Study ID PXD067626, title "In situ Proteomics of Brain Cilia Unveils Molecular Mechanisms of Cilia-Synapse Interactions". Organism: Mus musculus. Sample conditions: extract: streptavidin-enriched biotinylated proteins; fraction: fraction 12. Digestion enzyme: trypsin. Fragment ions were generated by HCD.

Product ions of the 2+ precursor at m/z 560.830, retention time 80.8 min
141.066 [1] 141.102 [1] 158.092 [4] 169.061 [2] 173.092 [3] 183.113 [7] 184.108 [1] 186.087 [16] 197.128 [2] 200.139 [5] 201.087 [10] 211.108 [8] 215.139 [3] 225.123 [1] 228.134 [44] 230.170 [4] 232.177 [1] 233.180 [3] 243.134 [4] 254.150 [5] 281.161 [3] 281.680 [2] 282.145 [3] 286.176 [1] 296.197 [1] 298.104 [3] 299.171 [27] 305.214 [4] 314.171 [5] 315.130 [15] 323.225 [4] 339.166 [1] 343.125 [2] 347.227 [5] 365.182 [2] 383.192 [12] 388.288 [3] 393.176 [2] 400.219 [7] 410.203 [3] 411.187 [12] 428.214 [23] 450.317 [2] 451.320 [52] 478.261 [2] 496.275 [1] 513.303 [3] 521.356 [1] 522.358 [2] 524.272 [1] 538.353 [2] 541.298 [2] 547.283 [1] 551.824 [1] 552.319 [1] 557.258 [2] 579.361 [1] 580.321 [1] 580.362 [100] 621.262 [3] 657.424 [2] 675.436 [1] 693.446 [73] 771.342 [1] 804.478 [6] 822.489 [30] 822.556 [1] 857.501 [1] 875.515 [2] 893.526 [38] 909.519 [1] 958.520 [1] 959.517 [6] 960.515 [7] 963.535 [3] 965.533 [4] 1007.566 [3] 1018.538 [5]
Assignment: INAEIEK(+304.21)
Confidence in the match: confident
PTMs: a TMTpro tag on K7
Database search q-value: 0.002
Protein match: Guanine nucleotide-binding protein subunit alpha-11 (Gna11, P21278)
Neutral mass: 1119.645 Da
Residues the ladder does not order: none
Annotated peaks: 158.092 int NA-28, 173.092 int AE-28, 186.087 int NA, 200.139 a2, 201.087 int AE, 211.108 b2-17, 215.139 int EI-28, 225.123 int EI-18, 228.134 b2, 243.134 int EI, 281.161 b3-18, 282.145 b3-17, 299.171 b3, 305.214 intact tag, 314.171 int AEI, 315.130 int NAE, 400.219 a4, 410.203 b4-18, 411.187 b4-17, 428.214 b4, 451.320 y1, 513.303 a5, 524.272 b5-17, 541.298 b5, 551.824 prec-18(2+), 552.319 prec-17(2+), 580.362 y2, 675.436 y3-18, 693.446 y3, 804.478 y4-18, 822.489 y4, 875.515 y5-18, 893.526 y5, 1007.566 y6